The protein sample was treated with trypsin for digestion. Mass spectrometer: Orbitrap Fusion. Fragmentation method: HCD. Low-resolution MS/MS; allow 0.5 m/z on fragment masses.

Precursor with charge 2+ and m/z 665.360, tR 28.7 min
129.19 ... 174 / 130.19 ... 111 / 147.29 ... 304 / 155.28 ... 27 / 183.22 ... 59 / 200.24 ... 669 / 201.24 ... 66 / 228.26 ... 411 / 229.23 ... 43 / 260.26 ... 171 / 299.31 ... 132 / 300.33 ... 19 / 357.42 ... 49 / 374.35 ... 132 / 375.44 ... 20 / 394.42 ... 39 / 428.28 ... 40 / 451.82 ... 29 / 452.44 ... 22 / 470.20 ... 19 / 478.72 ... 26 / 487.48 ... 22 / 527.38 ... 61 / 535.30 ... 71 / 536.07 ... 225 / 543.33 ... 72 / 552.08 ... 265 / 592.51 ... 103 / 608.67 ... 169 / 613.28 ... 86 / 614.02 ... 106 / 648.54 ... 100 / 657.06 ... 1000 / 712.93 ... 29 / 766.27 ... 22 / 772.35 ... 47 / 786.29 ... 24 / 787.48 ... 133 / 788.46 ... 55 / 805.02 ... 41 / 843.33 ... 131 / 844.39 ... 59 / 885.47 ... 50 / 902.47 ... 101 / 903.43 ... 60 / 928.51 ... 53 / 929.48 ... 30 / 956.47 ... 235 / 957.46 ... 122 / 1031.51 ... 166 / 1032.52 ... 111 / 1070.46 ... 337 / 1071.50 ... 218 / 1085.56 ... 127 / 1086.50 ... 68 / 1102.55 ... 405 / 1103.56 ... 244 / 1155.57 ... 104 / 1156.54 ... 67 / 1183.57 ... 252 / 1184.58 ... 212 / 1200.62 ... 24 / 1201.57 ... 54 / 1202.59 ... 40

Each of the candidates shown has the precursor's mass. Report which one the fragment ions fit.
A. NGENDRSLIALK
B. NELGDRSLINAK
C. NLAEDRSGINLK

Result: C, NLAEDRSGINLK. How many b and y ions does each candidate match? 7 for A, 10 for B and 24 for C.

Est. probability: 99%
Annotated peaks: y1-H2O at 129.19, y1 at 147.29, a2 at 200.24, b2 at 228.26, y2 at 260.26, b3 at 299.31, y3 at 374.35, y3+i at 375.44, y7(2+) at 394.42, b4 at 428.28, y8(2+) at 451.82, y4-NH3 at 470.20, y4 at 487.48, y5-NH3 at 527.38, b10(2+) at 536.07, b5 at 543.33, y10(2+) at 552.08, b11(2+) at 592.51, y11(2+) at 608.67, y6-H2O at 613.28, b7 at 786.29, y7 at 787.48, y7+i at 788.46, b8 at 843.33, b8+i at 844.39, y8-NH3 at 885.47, y8 at 902.47, y8+i at 903.43, a9 at 928.51, b9 at 956.47, b9+i at 957.46, y9 at 1031.51, y9+i at 1032.52, b10 at 1070.46, b10+i at 1071.50, y10-NH3 at 1085.56, y10-NH3+i at 1086.50, y10 at 1102.55, y10+i at 1103.56, a11 at 1155.57, b11 at 1183.57, b11+i at 1184.58